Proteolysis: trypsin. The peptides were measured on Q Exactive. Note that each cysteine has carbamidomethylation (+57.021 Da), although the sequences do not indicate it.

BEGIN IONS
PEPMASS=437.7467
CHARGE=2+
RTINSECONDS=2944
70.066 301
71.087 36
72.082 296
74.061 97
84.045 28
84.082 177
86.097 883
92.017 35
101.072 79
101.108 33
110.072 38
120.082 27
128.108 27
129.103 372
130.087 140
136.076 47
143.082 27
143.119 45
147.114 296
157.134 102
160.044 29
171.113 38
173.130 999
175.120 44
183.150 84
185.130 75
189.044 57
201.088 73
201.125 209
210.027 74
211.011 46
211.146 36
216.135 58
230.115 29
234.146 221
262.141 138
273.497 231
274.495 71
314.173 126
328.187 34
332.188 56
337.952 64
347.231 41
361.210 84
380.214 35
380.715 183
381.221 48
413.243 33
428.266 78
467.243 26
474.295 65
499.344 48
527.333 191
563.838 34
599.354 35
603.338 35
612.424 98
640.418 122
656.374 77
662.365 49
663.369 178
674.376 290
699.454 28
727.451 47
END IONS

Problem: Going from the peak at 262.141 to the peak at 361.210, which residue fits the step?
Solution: Difference 99.069, in line with valine (V) (residue mass 99.068).

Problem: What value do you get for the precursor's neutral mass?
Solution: 873.479 Da; that is (m/z − 1.00728) times 2.

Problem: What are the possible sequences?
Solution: TVAELVDK
Confidence: very high, 99%

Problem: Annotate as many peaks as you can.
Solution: y(1) at 147.114; y(2) at 262.141; y(3) at 361.210; y(4) at 474.295; y(5) at 603.338; y(6) at 674.376; b(2) at 201.125; y(1)-H2O at 129.103; y(1)-NH3 at 130.087; a(1) at 74.061; a(2) at 173.130; internal VA-CO at 143.119; internal VA at 171.113; internal AE at 201.088; internal AEL at 314.173; internal LVD at 328.187; internal VAEL at 413.243; immonium V at 72.082; immonium E-H2O at 84.045; immonium K-NH3 at 84.082; immonium L/I at 86.097; immonium K at 101.108

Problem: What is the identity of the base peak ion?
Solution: m/z: 173.130 | Ion: a(2) | Description: the first 2 residues (TV), charge 1+, minus CO

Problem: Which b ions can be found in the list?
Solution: b2.

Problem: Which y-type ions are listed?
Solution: y1, y2, y3, y4, y5 and y6.